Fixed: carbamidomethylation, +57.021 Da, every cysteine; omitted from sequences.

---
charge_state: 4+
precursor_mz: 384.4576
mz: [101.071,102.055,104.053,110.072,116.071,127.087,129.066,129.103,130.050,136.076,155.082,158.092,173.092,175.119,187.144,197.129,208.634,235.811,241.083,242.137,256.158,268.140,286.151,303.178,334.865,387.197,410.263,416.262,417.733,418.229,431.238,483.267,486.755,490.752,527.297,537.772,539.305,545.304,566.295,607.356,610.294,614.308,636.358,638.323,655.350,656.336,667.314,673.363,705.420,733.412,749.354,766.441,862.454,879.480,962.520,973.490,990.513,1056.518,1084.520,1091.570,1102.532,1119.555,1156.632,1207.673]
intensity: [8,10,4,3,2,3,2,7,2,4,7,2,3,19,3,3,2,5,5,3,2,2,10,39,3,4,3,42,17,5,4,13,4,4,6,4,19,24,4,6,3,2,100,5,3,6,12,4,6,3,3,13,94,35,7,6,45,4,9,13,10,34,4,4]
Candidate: RPREPPEQELQR
Est. probability: 0.99
PTMs: none | Precursor mass error: +0.1 ppm | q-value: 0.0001
What each peak is: [(636.358, "b5"), (862.454, "b7"), (990.513, "b8"), (416.262, "y3"), (303.178, "y2"), (1119.555, "b9"), (545.304, "y4"), (539.305, "b4"), (175.119, "y1"), (286.151, "y2-NH3"), (1102.532, "b9-NH3"), (102.055, "immonium E"), (101.071, "immonium Q"), (962.520, "a8"), (656.336, "y5-NH3"), (973.490, "b8-NH3"), (705.420, "a6"), (527.297, "y4-H2O"), (486.755, "b8-H2O++"), (673.363, "y5"), (655.350, "y5-H2O"), (733.412, "b6"), (410.263, "b3"), (208.634, "y3++"), (158.092, "y1-NH3")]

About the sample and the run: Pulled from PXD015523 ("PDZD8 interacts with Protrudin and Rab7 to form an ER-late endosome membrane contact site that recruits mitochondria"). Material from Homo sapiens was analysed. Conditions of this sample: strain: HCT116; material: cells; treatment: DSP crosslinking; extract: immunoprecipitation, on-bead tryptic digest. Peptides were generated by digestion with trypsin. Acquisition instrument: Q Exactive Plus. Fragments with a clear isotope pattern were recalculated as singly charged ions.